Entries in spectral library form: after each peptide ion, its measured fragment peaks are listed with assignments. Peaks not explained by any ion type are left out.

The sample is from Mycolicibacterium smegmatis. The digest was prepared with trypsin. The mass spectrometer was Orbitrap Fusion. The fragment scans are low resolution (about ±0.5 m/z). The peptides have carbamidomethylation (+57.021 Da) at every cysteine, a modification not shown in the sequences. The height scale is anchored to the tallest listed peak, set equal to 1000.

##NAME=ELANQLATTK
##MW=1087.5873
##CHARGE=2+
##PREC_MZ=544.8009
#m/z (Th)	I(rel)	ion
129.08	300	y(1)-H2O
147.11	161	y(1)
215.20	1000	a(2)
225.19	190	b(2)-H2O
243.13	254	b(2)
248.23	275	y(2)
296.22	130	b(3)-H2O
314.17	213	b(3)
349.28	324	y(3)
402.29	183	y(4)-H2O
410.21	118	b(4)-H2O
420.30	422	y(4)
533.33	381	y(5)
534.21	97	y(5) isotope
535.77	186	p-H2O 2+
538.22	182	b(5)-H2O
643.50	78	y(6)-H2O
661.43	241	y(6)
775.46	283	y(7)
776.32	94	y(7) isotope
828.38	79	y(8)-H2O
846.49	509	y(8)
847.44	66	y(8) isotope
Assignment confidence: 0.99

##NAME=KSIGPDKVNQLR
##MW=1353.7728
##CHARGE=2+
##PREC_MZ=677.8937
#m/z (Th)	I(rel)	ion
157.08	114	y(1)-H2O
175.12	602	y(1)
198.19	128	b(2)-H2O
216.11	124	b(2)
288.30	134	y(2)
329.22	131	b(3)
379.44	177	y(6) 2+
485.47	325	y(8) 2+
513.93	493	y(9) 2+
530.38	343	y(4)
570.44	829	y(10) 2+
590.95	120	b(11) 2+
613.99	1000	y(11) 2+
629.49	255	y(5)
669.17	370	p-H2O 2+
757.52	441	y(6)
758.53	101	y(6) isotope
969.69	569	y(8)
970.82	219	y(8) isotope
1009.62	83	y(9)-NH3
1026.68	911	y(9)
1027.57	240	y(9) isotope
1139.64	279	y(10)
1226.77	328	y(11)
1227.68	120	y(11) isotope
Assignment confidence: 0.99